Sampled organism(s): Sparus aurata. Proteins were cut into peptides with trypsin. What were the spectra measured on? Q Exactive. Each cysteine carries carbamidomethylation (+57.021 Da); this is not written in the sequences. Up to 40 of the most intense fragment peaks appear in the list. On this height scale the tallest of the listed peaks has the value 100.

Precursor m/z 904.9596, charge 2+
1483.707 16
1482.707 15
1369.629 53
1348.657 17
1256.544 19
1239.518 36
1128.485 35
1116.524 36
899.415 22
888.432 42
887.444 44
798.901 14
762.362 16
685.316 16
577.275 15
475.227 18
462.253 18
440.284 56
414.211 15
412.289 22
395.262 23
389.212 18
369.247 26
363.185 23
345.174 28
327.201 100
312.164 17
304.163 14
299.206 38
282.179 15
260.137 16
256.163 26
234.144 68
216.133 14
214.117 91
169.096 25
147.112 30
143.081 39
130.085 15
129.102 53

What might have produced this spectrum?
AAALLLQNDHNADVESK [0.99]

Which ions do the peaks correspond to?
129.102 = y1-H2O+; 130.085 = y1-NH3+; 143.081 = b2+; 147.112 = y1+; 214.117 = b3+; 216.133 = y2-H2O+; 234.144 = y2+; 256.163 = internal AAL; 299.206 = a4+; 327.201 = b4+; 345.174 = y3-H2O+; 363.185 = y3+; 369.247 = internal AALL; 412.289 = a5+; 440.284 = b5+; 462.253 = y4+; 577.275 = y5+; 685.316 = y12++; 762.362 = y7+; 899.415 = y8+; 1128.485 = y10+; 1239.518 = y11-NH3+; 1256.544 = y11+; 1369.629 = y12+; 1482.707 = y13+; 1483.707 = y13+ M+1